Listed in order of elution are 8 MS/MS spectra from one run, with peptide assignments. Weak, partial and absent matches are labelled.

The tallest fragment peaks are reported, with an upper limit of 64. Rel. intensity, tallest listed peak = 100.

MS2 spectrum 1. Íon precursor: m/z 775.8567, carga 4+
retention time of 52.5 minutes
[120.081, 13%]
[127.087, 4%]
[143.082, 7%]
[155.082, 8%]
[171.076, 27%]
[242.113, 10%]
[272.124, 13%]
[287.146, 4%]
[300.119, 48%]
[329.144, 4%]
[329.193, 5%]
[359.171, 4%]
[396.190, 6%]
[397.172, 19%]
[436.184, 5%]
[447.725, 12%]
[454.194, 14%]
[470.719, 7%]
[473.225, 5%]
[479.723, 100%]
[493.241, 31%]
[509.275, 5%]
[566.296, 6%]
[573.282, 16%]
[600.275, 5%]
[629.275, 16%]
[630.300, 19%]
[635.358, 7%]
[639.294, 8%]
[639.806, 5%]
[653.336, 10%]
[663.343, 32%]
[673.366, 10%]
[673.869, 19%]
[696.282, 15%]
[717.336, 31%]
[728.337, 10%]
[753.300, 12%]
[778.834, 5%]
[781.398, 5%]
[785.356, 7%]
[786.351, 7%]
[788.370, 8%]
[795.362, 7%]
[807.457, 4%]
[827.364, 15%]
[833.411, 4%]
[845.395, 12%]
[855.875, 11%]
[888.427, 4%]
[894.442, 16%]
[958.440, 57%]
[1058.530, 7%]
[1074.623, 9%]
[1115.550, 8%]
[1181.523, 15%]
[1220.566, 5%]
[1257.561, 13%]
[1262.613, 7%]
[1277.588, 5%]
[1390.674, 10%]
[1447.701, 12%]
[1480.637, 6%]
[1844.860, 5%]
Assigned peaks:
  329.193 y3
  573.282 y5
  287.146 y5²⁺
  630.300 y6
  717.336 y7
  359.171 y7²⁺
  788.370 y8
  845.395 y9
  958.440 y10
  479.723 y10²⁺
  1257.561 y13
  629.275 y13²⁺
  778.834 y16²⁺
  827.364 y17²⁺
  855.875 y18²⁺
  663.343 b8
  833.411 b10
  1058.530 b12
  1115.550 b13
  1262.613 b14
  1390.674 b15
  1447.701 b16
  470.719 y10-H2O²⁺
  127.087 PG-CO internal
  143.082 P(+15.99)G-CO internal
  155.082 PG internal
  171.076 P(+15.99)G internal
  242.113 P(+15.99)GA internal
  300.119 P(+15.99)GE internal
  329.144 P(+15.99)GAS internal
  396.190 P(+15.99)GPQ internal
  397.172 PP(+15.99)GE internal
  493.241 PGPP(+15.99)GA internal
  600.275 P(+15.99)GPQGF internal
  120.081 imm F
Best candidate: GLPGPP(+15.99)GAP(+15.99)GPQGFQGPP(+15.99)GEP(+15.99)GEP(+15.99)GASGP(+15.99)MGPR
Estimated confidence: very low
Other candidates: GLP(+15.99)GPPGAP(+15.99)GPQGFQGPP(+15.99)GEP(+15.99)GEP(+15.99)GASGP(+15.99)MGPR - very low
These differ only in where the modification sits.

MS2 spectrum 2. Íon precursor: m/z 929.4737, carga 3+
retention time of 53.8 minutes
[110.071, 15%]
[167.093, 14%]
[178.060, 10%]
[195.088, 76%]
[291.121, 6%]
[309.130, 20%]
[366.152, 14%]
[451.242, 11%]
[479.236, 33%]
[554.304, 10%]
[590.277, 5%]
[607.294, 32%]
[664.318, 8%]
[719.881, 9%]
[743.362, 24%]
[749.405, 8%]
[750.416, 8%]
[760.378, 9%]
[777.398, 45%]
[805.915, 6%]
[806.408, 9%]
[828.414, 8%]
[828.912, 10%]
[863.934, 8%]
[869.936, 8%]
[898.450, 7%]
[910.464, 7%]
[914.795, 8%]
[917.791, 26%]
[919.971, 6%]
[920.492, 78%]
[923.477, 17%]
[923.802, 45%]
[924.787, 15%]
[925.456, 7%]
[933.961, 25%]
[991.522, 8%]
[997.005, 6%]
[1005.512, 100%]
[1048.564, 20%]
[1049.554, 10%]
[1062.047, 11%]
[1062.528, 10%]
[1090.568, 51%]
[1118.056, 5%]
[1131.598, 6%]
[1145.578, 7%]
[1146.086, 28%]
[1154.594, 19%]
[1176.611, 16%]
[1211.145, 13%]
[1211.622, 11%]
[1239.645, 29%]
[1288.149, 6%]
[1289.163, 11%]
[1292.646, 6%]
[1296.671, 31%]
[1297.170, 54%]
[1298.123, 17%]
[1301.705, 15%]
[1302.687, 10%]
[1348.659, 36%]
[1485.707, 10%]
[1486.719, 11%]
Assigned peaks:
  554.304 y6
  750.416 y8
  920.492 y10
  991.522 y11
  1048.564 y12
  1176.611 y13
  1348.659 y15
  1485.707 y16
  743.362 y16²⁺
  828.414 y18²⁺
  863.934 y19²⁺
  1005.512 y22²⁺
  1062.047 y23²⁺
  1090.568 y24²⁺
  1154.594 y25²⁺
  1211.145 y26²⁺
  1239.645 y27²⁺
  1296.671 y28²⁺
  910.464 y29³⁺
  195.088 b2
  309.130 b3
  366.152 b4
  479.236 b5
  607.294 b6
  664.318 b7
  777.398 b8
  1131.598 b12
  1301.705 b14
  719.881 b15²⁺
  805.915 b17²⁺
  869.936 b18²⁺
  898.450 b19²⁺
  933.961 b20²⁺
  1145.578 b25²⁺
  997.005 y22-NH3²⁺
  1146.086 y25-NH3²⁺
  1288.149 y28-NH3²⁺
  291.121 b3-H2O
  590.277 b6-NH3
  760.378 b8-NH3
  925.456 b20-NH3²⁺
  1298.123 b29-NH3²⁺
  167.093 a2
  451.242 a5
  749.405 a8
  923.477 precursor-H2O³⁺
  923.802 precursor-NH3³⁺
  110.071 imm H
  828.912 y18²⁺ iso1
  1297.170 y28²⁺ iso1
  1486.719 y16 iso1
Best candidate: GHNGLQGLP(+15.99)GLAGLHGDQGAP(+15.99)GPVGPAGPR
Estimated confidence: medium

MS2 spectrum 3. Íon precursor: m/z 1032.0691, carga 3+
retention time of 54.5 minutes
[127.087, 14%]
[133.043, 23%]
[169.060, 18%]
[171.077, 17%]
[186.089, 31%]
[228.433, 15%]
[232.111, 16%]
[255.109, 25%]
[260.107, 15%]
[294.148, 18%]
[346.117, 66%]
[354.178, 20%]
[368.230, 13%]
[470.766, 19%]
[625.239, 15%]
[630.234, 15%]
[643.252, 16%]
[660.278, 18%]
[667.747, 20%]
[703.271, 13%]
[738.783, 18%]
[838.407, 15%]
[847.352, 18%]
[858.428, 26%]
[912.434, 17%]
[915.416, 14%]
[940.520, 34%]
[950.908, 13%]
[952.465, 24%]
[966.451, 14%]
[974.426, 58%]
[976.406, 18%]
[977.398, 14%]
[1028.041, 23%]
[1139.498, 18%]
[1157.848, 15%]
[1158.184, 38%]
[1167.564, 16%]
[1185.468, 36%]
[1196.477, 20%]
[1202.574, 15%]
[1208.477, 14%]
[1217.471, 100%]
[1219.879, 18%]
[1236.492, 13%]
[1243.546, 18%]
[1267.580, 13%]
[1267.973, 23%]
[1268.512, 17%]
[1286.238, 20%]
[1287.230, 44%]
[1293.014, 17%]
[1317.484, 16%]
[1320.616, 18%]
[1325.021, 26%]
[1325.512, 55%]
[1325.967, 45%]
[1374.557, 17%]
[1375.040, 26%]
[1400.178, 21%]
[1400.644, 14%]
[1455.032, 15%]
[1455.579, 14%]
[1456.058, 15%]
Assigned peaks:
  294.148 y2
  847.352 y7
  976.406 y8
  1196.477 y10
  1325.512 y11
  1217.471 y20²⁺
  1267.973 y21²⁺
  1325.021 y22²⁺
  1374.557 y23²⁺
  186.089 b2
  346.117 b3
  660.278 b6
  1185.468 y20-CH4SO²⁺
  1208.477 y20-H2O²⁺
  1293.014 y22-CH4SO²⁺
  169.060 b2-NH3
  643.252 b6-NH3
  133.043 imm C(cam)
Best candidate: GQC(+57.02)VNTPGDFEC(+57.02)KC(+57.02)DEGYESGFMMM(+15.99)K via the M+1 peak
Estimated confidence: medium
Other candidates: GQC(+57.02)VNTPGDFEC(+57.02)KC(+57.02)DEGYESGFMM(+15.99)MK via the M+1 peak - very low; GQC(+57.02)VNTPGDFEC(+57.02)KC(+57.02)DEGYESGFM(+15.99)MMK via the M+1 peak - very low
These differ only in where the modification sits.
Protein: Fibrillin-1 (Fbn1, A6HPX0) | Position in protein: 1085-1110

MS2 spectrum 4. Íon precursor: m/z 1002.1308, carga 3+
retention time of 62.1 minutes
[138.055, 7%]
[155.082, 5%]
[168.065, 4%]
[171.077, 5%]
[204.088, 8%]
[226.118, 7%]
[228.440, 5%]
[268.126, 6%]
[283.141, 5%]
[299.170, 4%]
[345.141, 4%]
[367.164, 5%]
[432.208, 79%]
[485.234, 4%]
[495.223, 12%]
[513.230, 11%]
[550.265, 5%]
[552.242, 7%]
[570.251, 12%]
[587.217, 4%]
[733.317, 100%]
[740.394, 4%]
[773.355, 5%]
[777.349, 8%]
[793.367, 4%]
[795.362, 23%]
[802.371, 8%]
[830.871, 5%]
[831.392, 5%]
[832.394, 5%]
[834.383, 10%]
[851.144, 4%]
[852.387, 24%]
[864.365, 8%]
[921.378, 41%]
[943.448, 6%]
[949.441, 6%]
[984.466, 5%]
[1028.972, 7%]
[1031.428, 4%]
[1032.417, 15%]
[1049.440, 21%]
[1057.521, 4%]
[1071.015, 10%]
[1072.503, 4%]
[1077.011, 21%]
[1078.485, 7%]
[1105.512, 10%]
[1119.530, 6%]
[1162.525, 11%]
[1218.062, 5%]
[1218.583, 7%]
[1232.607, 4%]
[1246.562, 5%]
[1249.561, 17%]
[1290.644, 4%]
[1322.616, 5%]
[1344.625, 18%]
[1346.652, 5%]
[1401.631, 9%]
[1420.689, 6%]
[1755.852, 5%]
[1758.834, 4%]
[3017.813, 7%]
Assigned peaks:
  432.208 y4
  733.317 y7
  367.164 y7²⁺
  864.365 y8
  921.378 y9
  1049.440 y10
  1162.525 y11
  1249.561 y12
  802.371 y16²⁺
  830.871 y17²⁺
  943.448 y19²⁺
  1077.011 y22²⁺
  1105.512 y23²⁺
  1218.062 y25²⁺
  1246.562 y26²⁺
  345.141 b4
  513.230 b6
  570.251 b7
  795.362 b9
  852.387 b10
  949.441 b11
  1344.625 b15
  1401.631 b16
  1755.852 b20
  1031.428 y10-H2O
  1032.417 y10-NH3
  793.367 y16-H2O²⁺
  495.223 b6-H2O
  552.242 b7-H2O
  777.349 b9-H2O
  834.383 b10-H2O
  485.234 a6
  155.082 GP internal
  171.077 P(+15.99)G internal
  226.118 PQ internal
  283.141 GPQ internal
  299.170 IQG internal
  550.265 PQGPP(+15.99)G internal
  587.217 P(+15.99)GMP(+15.99)GD internal
Best candidate: GETGPAGPQGPP(+15.99)GPQGPSGLSIQGMP(+15.99)GMP(+15.99)GDK
Estimated confidence: low
Other candidates: GETGPAGPQGPP(+15.99)GPQGPSGLSIQGMPGM(+15.99)P(+15.99)GDK - very low
These differ only in where the modification sits.

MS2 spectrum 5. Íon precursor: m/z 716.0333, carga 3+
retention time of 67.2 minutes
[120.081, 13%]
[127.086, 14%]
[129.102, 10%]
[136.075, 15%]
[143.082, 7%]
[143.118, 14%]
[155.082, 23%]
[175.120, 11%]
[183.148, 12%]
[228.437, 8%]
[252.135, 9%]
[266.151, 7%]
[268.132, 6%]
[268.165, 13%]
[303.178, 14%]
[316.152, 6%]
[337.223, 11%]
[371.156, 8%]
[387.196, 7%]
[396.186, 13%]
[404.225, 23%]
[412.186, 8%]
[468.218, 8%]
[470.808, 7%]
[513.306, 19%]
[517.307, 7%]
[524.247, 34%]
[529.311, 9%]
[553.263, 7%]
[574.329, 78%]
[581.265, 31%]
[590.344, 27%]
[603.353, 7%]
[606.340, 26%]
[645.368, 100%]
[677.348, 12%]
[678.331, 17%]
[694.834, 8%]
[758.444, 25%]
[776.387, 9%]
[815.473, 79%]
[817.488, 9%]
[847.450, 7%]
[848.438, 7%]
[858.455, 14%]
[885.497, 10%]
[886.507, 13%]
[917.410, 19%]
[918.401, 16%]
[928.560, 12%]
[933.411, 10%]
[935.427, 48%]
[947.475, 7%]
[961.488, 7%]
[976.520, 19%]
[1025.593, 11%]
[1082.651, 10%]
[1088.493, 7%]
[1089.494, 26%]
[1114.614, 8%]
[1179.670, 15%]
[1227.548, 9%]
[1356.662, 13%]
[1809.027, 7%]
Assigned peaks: nothing assigned
Best candidate: not identified

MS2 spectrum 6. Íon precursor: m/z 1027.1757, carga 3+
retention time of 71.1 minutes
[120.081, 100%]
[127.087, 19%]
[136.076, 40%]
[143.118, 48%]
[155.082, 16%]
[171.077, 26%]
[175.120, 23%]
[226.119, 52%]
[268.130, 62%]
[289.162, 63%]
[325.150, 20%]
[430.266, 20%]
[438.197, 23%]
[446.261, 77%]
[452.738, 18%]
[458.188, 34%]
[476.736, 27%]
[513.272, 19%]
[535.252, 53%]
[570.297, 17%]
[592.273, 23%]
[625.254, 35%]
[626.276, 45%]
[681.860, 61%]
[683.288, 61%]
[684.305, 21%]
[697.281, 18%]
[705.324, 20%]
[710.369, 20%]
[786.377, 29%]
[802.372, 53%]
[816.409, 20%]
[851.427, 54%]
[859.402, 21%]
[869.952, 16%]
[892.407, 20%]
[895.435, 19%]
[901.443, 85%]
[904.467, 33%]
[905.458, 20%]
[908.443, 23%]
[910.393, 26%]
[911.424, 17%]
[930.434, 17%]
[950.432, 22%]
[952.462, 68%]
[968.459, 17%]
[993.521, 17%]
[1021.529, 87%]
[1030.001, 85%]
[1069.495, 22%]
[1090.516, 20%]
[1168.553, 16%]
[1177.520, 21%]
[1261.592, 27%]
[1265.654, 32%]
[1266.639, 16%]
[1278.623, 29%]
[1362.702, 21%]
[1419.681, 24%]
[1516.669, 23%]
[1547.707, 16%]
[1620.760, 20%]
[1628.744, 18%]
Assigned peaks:
  430.266 y4
  1265.654 y13
  1362.702 y14
  681.860 y14²⁺
  710.369 y15²⁺
  816.409 y17²⁺
  901.443 y19²⁺
  1030.001 y22²⁺
  851.427 b9
  908.443 b10
  1021.529 b11
  1278.623 b14
  1261.592 b14-NH3
  143.118 a2
  268.130 P(+15.99)GP internal
  325.150 GPP(+15.99)G internal
Best candidate: GIP(+15.99)GPVGEQGLP(+15.99)GSP(+15.99)GPDGPP(+15.99)GPM(+15.99)GPPGLP(+15.99)GLK
Estimated confidence: very low
Other candidates: GIP(+15.99)GPVGEQGLP(+15.99)GSP(+15.99)GPDGPPGPM(+15.99)GPP(+15.99)GLP(+15.99)GLK - very low
These differ only in where the modification sits.

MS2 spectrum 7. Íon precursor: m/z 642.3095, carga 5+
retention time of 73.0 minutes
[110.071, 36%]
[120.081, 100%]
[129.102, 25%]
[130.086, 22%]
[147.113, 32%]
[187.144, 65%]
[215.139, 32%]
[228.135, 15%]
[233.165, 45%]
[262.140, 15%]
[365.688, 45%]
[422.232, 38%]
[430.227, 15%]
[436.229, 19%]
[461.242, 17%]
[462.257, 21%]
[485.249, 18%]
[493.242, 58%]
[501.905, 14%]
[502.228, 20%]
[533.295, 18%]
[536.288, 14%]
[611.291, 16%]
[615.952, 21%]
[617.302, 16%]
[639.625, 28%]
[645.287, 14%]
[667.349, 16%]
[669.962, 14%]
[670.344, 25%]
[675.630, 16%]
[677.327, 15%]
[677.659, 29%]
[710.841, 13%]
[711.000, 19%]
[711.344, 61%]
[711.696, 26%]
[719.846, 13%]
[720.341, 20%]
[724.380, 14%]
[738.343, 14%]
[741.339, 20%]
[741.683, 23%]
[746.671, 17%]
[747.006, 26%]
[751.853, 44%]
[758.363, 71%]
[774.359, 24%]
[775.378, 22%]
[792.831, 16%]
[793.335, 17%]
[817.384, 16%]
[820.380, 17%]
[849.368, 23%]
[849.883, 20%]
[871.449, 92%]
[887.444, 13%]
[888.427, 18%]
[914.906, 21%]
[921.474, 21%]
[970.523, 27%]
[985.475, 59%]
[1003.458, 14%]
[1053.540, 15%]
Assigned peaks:
  147.113 y1
  262.140 y2
  462.257 y4
  533.295 y5
  670.344 y6
  746.671 y20³⁺
  817.384 y22³⁺
  485.249 b4
  645.287 b5
  758.363 b6
  871.449 b7
  436.229 b7²⁺
  970.523 b8
  536.288 b9²⁺
  129.102 y1-H2O
  130.086 y1-NH3
  1053.540 b9-H2O
  233.165 a2
  110.071 imm H
  120.081 imm F
  747.006 y20³⁺ iso1
Best candidate: FLSHC(+57.02)LLVTLAC(+57.02)HHPGDFTPAM(+31.99)HASLDK
Estimated confidence: very low

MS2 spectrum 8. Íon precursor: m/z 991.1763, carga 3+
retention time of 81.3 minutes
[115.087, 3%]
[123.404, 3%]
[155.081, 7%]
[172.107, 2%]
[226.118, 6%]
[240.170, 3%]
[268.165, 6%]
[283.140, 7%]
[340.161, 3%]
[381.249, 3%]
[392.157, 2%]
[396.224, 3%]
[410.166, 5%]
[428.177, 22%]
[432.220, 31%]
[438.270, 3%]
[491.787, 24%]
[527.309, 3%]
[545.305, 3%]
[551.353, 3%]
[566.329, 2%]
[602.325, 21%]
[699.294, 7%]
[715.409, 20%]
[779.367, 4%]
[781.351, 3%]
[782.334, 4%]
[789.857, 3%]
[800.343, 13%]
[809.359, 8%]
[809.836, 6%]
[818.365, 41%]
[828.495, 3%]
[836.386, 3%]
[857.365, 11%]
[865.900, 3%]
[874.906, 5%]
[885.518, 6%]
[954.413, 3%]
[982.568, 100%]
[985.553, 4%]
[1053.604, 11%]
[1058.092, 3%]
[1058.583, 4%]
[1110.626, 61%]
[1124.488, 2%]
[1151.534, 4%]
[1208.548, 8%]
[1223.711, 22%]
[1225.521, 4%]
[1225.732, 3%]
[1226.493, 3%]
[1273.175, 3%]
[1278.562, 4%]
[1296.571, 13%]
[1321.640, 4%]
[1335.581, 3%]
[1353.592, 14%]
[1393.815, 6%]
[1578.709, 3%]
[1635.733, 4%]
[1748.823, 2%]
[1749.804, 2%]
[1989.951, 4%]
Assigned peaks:
  432.220 y4
  545.305 y5
  602.325 y6
  715.409 y7
  828.495 y8
  885.518 y9
  982.568 y10
  491.787 y10²⁺
  1053.604 y11
  527.309 y11²⁺
  1110.626 y12
  1223.711 y13
  1393.815 y15
  155.081 b2
  428.177 b5
  699.294 b8
  800.343 b9
  857.365 b10
  954.413 b11
  1124.488 b13
  1296.571 b15
  1353.592 b16
  1578.709 b18
  1635.733 b19
  1748.823 b20
  1989.951 b23
  410.166 b5-H2O
  782.334 b9-H2O
  1278.562 b15-H2O
  1335.581 b16-H2O
  226.118 PQ internal
  268.165 PGI internal
  283.140 GPQ internal
  340.161 GPQG internal
  381.249 PGIL internal
  396.224 PQGL internal
  438.270 PGILG internal
  551.353 PGILGL internal
  566.329 PQGLLG internal
Best candidate: GPSGEP(+15.99)GTTGPP(+15.99)GTAGPQGLLGAPGILGLP(+15.99)GSR
Estimated confidence: medium

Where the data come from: Sample origin: Rattus norvegicus. Experimental condition: material: decellularized polycaprolactone fiber reinforced biotube. Cleavage enzyme: trypsin. Acquisition details: instrument Orbitrap Fusion, fragmentation HCD.